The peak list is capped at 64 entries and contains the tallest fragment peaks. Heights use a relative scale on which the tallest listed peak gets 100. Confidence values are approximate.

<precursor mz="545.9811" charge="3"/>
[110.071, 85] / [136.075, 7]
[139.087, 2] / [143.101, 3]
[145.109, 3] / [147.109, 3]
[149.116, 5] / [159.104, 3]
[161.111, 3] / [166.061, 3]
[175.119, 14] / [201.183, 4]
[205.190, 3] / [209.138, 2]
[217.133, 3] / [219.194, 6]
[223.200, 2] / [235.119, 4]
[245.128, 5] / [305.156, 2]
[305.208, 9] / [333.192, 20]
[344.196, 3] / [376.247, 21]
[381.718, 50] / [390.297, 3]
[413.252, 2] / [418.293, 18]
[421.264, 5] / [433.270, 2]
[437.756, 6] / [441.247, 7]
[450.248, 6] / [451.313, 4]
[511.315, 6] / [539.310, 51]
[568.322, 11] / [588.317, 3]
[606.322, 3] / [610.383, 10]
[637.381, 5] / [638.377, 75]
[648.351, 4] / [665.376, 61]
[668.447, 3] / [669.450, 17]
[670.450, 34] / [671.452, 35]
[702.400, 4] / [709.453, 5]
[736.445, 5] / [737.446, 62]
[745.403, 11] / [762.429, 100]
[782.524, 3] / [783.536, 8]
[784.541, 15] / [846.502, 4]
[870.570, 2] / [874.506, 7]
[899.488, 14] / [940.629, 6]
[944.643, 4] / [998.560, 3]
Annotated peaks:
y1 +R 175.119
y4 +FVF 568.322
y5 +P 665.376
y5++ 333.192
y6 +P 762.429
y6++ 381.718
y7 +H 899.488
y7++ 450.248
y8 +V 998.560
b1 +[iTRAQ8plex]-A 376.247
b2 +Y 539.310
b3 +V 638.377
b4 +V 737.446
b5 +H 874.506
b5++ 437.756
y2-NH3 305.156
y5-NH3 648.351
y6-NH3 745.403
a2 511.315
a3 610.383
a4 709.453
internal PF-CO 217.133
internal HP 235.119
internal PF 245.128
internal PFV 344.196
internal PPFV 441.247
internal PPFVF 588.317
Imm-H 110.071
Imm-Y 136.075
ID: [iTRAQ8plex]-AYVVHPPFVFR (almost certain)
Modifications: an iTRAQ 8-plex tag on the N-terminus
Explained intensity: 74%
Backbone bonds with an ion: 8 of 10
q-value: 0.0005
Taxon: Phaeodactylum tricornutum
Neutral mass: 1634.921 Da
Order not fixed by the main ion series: F8-F10

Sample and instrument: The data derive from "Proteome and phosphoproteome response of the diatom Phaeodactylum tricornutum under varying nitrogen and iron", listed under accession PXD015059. Sample from Phaeodactylum tricornutum. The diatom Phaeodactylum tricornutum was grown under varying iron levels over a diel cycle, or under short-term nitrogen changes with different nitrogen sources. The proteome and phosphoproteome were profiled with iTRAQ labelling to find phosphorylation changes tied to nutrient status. Sample details: material: cells. Proteins were cut into peptides with trypsin. Measurements were performed with LTQ Orbitrap Velos as the instrument.